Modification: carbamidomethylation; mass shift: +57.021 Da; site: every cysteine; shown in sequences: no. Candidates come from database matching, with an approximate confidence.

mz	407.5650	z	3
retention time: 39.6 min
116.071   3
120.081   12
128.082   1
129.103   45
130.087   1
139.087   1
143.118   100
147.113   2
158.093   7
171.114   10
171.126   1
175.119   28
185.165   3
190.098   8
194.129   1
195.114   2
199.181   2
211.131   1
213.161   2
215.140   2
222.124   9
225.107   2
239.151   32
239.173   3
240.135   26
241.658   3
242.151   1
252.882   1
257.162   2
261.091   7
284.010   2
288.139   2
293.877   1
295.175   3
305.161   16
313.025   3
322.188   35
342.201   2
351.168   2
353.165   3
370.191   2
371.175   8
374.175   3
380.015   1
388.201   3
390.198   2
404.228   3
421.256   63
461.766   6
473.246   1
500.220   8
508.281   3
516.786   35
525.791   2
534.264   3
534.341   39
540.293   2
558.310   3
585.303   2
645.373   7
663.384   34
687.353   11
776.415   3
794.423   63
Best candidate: GIQKMEIVFR (near certain, 99%)
Modified residues: none
Molecular formula: C55H93N15O14S
Error: -1.3 ppm
Matched intensity: 73%
Organism: Homo sapiens
Precursor neutral mass: 1219.673 Da
Annotation: immonium F at 120.081, a2 at 143.118, y1-17 at 158.093, b2 at 171.114, y1 at 175.119, internal-IV-28 at 185.165, y3^2 at 211.131, internal-IV at 213.161, internal-IQ at 242.151, internal-QK at 257.162, internal-ME at 261.091, y2-17 at 305.161, y2 at 322.188, internal-EIV at 342.201, internal-MEI at 374.175, internal-QKM at 388.201, y3-17 at 404.228, y3 at 421.256, y7^2 at 461.766, internal-MEIV at 473.246, y8-18^2 at 516.786, y8^2 at 525.791, y4 at 534.341, b5-18 at 540.293, b5 at 558.310, y5-18 at 645.373, y5 at 663.384, b6 at 687.353, y6-18 at 776.415, y6 at 794.423

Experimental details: Species: Homo sapiens. The proteins had been digested by trypsin. The method of fragmentation was HCD.